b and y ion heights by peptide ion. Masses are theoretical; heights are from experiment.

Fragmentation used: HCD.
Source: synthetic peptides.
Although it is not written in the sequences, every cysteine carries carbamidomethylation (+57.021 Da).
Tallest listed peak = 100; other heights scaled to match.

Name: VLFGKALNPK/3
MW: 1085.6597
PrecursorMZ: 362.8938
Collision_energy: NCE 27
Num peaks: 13
147.11 12 y1
213.16 19 b2
244.17 42 y2
335.72 16 y6++
358.21 13 y3
364.23 36 y7++
437.76 100 y8++
471.29 14 y4
494.30 34 y9++
542.33 51 y5
670.42 12 y6
727.45 54 y7
874.51 6 y8

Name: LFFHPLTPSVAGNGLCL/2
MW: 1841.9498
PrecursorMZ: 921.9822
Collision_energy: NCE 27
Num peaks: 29
132.10 1 y1
261.16 4 b2
292.13 100 y2
405.22 5 y3
462.24 3 y4
545.29 21 b4
570.32 4 b10++
576.28 2 y5
605.83 5 b11++
633.30 8 y6
634.35 4 b12++
642.34 4 b5
691.37 4 b13++
704.34 11 y7
719.88 83 b14++
755.42 11 b6
776.42 9 b15++
803.41 2 y8
856.47 42 b7
987.49 17 y10
1040.56 6 b9
1088.54 3 y11
1139.62 27 b10
1210.66 37 b11
1267.68 9 b12
1298.68 4 y13
1381.73 20 b13
1438.75 19 b14
1551.83 56 b15

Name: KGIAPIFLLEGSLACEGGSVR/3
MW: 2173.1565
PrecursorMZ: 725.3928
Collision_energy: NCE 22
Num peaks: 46
175.12 11 y1
274.19 5 y2
299.21 1 b3
361.22 9 y3
364.23 2 b7++
370.24 8 b4
382.67 13 y7++
418.19 11 y8++
418.24 12 y4
420.77 16 b8++
474.73 11 y9++
475.26 33 y5
477.31 25 b9++
518.25 6 y10++
541.83 24 b10++
546.76 9 y11++
570.34 23 b11++
580.38 4 b6
604.30 24 y6
611.28 8 y12++
613.86 30 b12++
667.82 6 y13++
670.40 12 b13++
705.92 31 b14++
724.36 1 y14++
727.45 12 b7
764.34 81 y7
785.94 8 b15++
835.37 100 y8
840.53 28 b8
850.46 9 b16++
878.97 4 b17++
907.48 4 b18++
948.46 14 y9
951.00 3 b19++
953.62 15 b9
1000.53 2 b20++
1035.49 8 y10
1082.66 9 b10
1092.51 19 y11
1139.68 5 b11
1221.55 8 y12
1226.71 11 b12
1334.64 2 y13
1339.80 4 b13
1410.84 4 b14

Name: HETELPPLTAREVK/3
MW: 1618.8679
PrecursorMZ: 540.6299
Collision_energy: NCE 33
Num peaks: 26
147.11 24 y1
188.12 2 y3++
246.18 15 y2
249.10 6 b4++
267.11 32 b2
305.65 3 b5++
352.21 6 y6++
354.17 24 b6++
368.16 3 b3
402.70 2 b7++
457.28 16 y8++
459.24 3 b8++
497.20 32 b4
505.80 73 y9++
545.28 5 b10++
602.36 8 y5
610.28 100 b5
677.39 9 y12++
687.85 11 b12++
703.41 31 y6
707.34 4 b6
737.39 5 b13++
741.91 4 y13++
816.49 17 y7
913.55 49 y8
1010.60 13 y9